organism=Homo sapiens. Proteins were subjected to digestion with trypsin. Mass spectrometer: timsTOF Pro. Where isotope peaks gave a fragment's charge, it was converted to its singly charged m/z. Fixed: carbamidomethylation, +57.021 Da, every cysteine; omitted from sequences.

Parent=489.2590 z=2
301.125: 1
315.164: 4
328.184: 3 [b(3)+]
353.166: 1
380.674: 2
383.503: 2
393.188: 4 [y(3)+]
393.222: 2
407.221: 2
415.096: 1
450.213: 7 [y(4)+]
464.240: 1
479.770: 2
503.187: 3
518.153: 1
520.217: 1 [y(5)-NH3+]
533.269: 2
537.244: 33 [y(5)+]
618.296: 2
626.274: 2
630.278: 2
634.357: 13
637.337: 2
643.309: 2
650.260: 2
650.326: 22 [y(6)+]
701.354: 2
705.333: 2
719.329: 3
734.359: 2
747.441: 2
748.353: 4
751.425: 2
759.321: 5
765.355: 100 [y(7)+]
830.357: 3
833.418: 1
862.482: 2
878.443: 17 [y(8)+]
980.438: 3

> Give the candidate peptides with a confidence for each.
VIDISGSMR
Assignment confidence: high
Other contenders: none close

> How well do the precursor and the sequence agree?
The expected m/z is 489.2579, making the error +2.3 ppm.